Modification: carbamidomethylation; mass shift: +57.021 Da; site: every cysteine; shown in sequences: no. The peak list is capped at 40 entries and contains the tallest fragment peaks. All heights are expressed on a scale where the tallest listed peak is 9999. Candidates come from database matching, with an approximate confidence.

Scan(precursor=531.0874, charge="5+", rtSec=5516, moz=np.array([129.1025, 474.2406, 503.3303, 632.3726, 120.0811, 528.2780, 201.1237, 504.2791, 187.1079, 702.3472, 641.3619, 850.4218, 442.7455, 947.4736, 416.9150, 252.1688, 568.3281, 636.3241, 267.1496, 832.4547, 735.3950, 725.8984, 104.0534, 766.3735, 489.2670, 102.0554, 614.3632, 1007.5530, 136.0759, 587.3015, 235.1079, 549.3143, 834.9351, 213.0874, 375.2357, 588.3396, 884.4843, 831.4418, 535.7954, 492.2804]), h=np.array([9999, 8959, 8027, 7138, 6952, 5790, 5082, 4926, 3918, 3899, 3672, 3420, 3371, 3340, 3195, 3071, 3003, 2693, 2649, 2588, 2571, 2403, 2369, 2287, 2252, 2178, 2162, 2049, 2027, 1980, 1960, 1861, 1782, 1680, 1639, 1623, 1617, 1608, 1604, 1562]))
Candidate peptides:
1. LREEIKDVSMSDLKDFLESIRK (very strong)
PTMs: none | Precursor mass error: +0.2 ppm | Intensity explained: 70% | From protein: Exocyst complex component 6B (EXOC6B, Q9Y2D4) | Residues: 190-211 | Taxon: Homo sapiens | Precursor neutral mass: 2650.401 Da
Fragment assignments: y1-H2O+ 129.1025 | y4+ 503.3303 | y5+ 632.3726 | immonium F 120.0811 | b4+ 528.2780 | internal SI 201.1237 | y8++ 504.2791 | internal VS 187.1079 | b12++ 702.3472 | b5+ 641.3619 | b7++ 442.7455 | y10+++ 416.9150 | y4++ 252.1688 | y9++ 568.3281 | b16+++ 636.3241 | y12++ 725.8984 | immonium M 104.0534 | immonium E 102.0554 | y5-H2O+ 614.3632 | y8+ 1007.5530 | b15+++ 587.3015 | y14++ 834.9351 | b7+ 884.4843 | b9++ 535.7954 | b8++ 492.2804

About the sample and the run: Organism of origin: Homo sapiens. The proteins underwent trypsin digestion. Peptides were fragmented with HCD.